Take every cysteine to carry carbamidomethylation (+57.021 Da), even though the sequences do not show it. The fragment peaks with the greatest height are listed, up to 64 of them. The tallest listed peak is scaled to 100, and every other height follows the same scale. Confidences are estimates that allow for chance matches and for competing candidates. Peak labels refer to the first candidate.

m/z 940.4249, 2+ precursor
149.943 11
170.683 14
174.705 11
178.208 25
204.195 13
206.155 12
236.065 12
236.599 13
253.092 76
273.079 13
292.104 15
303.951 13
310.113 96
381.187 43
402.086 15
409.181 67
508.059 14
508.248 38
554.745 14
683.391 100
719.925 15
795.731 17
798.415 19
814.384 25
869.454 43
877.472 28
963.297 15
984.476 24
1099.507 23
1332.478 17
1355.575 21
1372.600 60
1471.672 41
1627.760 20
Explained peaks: 683.391 [y6] | 798.415 [y7] | 869.454 [y8] | 984.476 [y9] | 1099.507 [y10] | 1372.600 [y13] | 1471.672 [y14] | 1627.760 [y16] | 814.384 [y16++] | 253.092 [b2] | 310.113 [b3] | 409.181 [b4] | 508.248 [b5] | 1355.575 [y13-NH3] | 292.104 [b3-H2O] | 381.187 [a4]
Peptide call: DHGVVSADDDADGKVHSR 99%
Molecular formula: C75H118N26O31; Theoretical neutral mass: 1878.8456 Da; Error: -5.5 ppm; Matched intensity: 72%; Stretches of unproven order: D1-H2, S6-D8, G13-R18

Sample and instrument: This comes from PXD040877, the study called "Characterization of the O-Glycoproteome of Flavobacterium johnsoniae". The sample under study is from Flavobacterium johnsoniae UW101. Enzymatic digestion was performed using trypsin. Instrument of acquisition: Orbitrap Fusion Lumos.